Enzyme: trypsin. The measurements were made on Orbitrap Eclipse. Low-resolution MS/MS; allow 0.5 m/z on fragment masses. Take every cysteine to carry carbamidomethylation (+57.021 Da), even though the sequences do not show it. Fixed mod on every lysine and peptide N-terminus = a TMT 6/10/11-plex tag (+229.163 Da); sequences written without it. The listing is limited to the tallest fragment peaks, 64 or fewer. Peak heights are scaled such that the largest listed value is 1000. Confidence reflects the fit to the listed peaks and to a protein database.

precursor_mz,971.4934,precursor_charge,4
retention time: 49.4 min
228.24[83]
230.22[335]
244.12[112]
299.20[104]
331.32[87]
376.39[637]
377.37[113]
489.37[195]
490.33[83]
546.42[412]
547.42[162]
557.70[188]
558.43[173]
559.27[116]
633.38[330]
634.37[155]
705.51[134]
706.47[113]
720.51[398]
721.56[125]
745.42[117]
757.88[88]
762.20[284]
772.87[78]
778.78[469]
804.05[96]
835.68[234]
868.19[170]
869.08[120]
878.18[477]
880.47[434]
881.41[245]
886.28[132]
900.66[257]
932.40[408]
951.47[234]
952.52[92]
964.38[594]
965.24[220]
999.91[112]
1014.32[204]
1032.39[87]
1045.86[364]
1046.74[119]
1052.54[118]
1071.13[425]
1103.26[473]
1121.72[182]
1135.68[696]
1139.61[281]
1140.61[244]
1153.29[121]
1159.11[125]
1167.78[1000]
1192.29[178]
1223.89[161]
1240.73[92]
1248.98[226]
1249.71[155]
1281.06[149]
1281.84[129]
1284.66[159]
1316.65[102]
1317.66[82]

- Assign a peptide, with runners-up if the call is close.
  TNNWVNRPPTLM(+15.99)EQYNEINAISTACSSGLK, 99%

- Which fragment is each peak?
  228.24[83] ?
230.22[335] ?
244.12[112] ?
299.20[104] ?
331.32[87] b1
376.39[637] y1
377.37[113] y1 iso1
489.37[195] y2
490.33[83] y2 iso1
546.42[412] y3
547.42[162] y3 iso1
557.70[188] ?
558.43[173] ?
559.27[116] ?
633.38[330] y4
634.37[155] y4 iso1
705.51[134] b10^2
706.47[113] ?
720.51[398] y5
721.56[125] y5 iso1
745.42[117] b4
757.88[88] ?
762.20[284] b11^2
772.87[78] ?
778.78[469] ?
804.05[96] ?
835.68[234] b12^2
868.19[170] ?
869.08[120] ?
878.18[477] ?
880.47[434] y6
881.41[245] y6 iso1
886.28[132] ?
900.66[257] ?
932.40[408] ?
951.47[234] y7
952.52[92] y7 iso1
964.38[594] b14^2
965.24[220] ?
999.91[112] ?
1014.32[204] ?
1032.39[87] ?
1045.86[364] b15^2
1046.74[119] ?
1052.54[118] y8
1071.13[425] ?
1103.26[473] ?
1121.72[182] ?
1135.68[696] ?
1139.61[281] y9
1140.61[244] y9 iso1
1153.29[121] ?
1159.11[125] ?
1167.78[1000] ?
1192.29[178] ?
1223.89[161] b18^2
1240.73[92] ?
1248.98[226] ?
1249.71[155] ?
1281.06[149] ?
1281.84[129] ?
1284.66[159] ?
1316.65[102] ?
1317.66[82] ?

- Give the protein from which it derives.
  Aminopeptidase N (Anpep, P97449), residues 736 to 765.